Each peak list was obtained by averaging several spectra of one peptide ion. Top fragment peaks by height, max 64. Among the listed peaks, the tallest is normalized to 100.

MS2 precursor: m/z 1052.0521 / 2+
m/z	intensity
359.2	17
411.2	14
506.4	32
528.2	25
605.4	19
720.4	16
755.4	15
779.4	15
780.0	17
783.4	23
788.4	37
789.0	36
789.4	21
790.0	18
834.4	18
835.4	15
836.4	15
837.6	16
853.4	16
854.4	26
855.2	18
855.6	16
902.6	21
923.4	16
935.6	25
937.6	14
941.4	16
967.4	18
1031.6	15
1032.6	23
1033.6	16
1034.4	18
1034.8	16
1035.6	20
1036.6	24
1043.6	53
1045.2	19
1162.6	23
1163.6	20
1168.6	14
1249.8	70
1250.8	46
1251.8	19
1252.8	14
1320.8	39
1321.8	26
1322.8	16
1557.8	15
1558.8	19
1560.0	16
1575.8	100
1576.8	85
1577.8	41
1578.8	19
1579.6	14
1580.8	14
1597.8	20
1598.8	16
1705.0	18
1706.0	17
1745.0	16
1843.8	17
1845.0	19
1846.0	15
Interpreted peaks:
- y(3), 359.2
- y(4), 506.4
- y(5), 605.4
- y(6), 720.4
- y(7), 834.4
- y(8), 935.6
- y(10), 1162.6
- y(11), 1249.8
- y(12), 1320.8
- y(15), 1575.8
- y(15)²⁺, 788.4
- y(16), 1705.0
- y(17)²⁺, 902.6
- b(5), 528.2
- b(8), 783.4
- b(9), 854.4
- b(10), 941.4
- b(12), 1168.6
- b(16), 1597.8
- b(17), 1745.0
- b(18), 1843.8
- y(9)-H2O, 1031.6
- y(9)-NH3, 1032.6
- y(15)-H2O, 1557.8
- y(15)-NH3, 1558.8
- b(9)-H2O, 836.4
- b(10)-H2O, 923.4
- b(11)-H2O, 1036.6
- a(8), 755.4
- y(9)-NH3 iso1, 1033.6
- y(10) iso1, 1163.6
- y(11) iso1, 1250.8
- y(12) iso1, 1321.8
- y(15)-NH3 iso1, 1560.0
- y(15) iso1, 1576.8
- b(16) iso1, 1598.8
- y(16) iso1, 1706.0
- b(18) iso1, 1845.0
Best hit: AVEVEPSAASLNTNDVFVLK, probability 99%
Chemical formula: C93H151N23O32; Share of listed intensity explained: 66%; Order not shown by the fragments: A1-E3, P6-A8, L11-N12, L19-K20

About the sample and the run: The sample material stems from Danio rerio. Fragmented using CID. MS2 resolution: low (0.5 m/z tolerance).